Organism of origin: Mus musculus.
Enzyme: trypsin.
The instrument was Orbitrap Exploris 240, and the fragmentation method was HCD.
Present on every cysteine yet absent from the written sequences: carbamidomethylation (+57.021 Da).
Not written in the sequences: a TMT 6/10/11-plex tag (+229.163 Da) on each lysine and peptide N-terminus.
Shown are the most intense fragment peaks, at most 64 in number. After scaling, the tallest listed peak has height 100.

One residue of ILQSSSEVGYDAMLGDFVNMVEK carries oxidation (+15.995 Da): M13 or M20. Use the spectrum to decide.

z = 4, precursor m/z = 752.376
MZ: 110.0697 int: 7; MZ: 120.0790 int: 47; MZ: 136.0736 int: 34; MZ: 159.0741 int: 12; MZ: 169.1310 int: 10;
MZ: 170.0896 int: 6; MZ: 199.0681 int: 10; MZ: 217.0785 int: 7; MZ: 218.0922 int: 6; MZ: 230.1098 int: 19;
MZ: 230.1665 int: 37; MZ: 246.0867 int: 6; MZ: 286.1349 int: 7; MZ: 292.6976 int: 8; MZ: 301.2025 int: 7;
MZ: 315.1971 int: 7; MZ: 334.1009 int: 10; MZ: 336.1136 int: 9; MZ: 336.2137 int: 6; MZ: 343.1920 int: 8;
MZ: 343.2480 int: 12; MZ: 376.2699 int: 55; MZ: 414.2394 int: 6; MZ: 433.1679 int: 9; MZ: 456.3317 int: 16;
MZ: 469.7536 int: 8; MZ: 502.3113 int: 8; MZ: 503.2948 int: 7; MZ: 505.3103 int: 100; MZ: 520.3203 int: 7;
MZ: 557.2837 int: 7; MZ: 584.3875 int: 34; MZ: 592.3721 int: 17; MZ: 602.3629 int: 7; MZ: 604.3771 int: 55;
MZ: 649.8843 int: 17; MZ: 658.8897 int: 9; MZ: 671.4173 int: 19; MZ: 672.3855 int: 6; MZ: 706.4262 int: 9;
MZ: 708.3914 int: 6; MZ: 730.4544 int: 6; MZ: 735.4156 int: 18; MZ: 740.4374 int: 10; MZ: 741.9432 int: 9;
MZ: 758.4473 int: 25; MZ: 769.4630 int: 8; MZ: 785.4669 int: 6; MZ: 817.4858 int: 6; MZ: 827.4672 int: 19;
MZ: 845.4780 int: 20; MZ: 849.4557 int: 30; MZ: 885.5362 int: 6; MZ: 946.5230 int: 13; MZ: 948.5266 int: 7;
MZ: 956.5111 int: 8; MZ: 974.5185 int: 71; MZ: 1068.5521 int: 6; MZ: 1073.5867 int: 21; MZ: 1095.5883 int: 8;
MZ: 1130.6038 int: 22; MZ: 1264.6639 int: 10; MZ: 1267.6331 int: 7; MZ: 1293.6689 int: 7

Localization to M13 is in line with y(4) at 735.4156, y(5) at 849.4557 and y(7) at 1095.5883; localization to M20 is not. The location is M13: ILQSSSEVGYDAM[Oxidation]LGDFVNMVEK.

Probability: 99%
Annotated peaks: 376.2699 -> y(1); 505.3103 -> y(2); 604.3771 -> y(3); 735.4156 -> y(4); 849.4557 -> y(5); 948.5266 -> y(6); 1095.5883 -> y(7); 1267.6331 -> y(9); 343.2480 -> b(1); 456.3317 -> b(2); 584.3875 -> b(3); 671.4173 -> b(4); 758.4473 -> b(5); 845.4780 -> b(6); 974.5185 -> b(7); 1073.5867 -> b(8); 1130.6038 -> b(9); 1293.6689 -> b(10); 740.4374 -> b(5)-H2O; 827.4672 -> b(6)-H2O; 956.5111 -> b(7)-H2O; 730.4544 -> a(5); 817.4858 -> a(6); 946.5230 -> a(7); 199.0681 -> internal-SE-H2O; 217.0785 -> internal-SE; 218.0922 -> internal-NM-CO; 246.0867 -> internal-NM; 286.1349 -> internal-EVG; 334.1009 -> internal-DAM[Oxidation]; 336.1136 -> internal-GYD; 433.1679 -> internal-M[Oxidation]LGD; 120.0790 -> immonium F; 136.0736 -> immonium Y; 230.1665 -> cleaved tag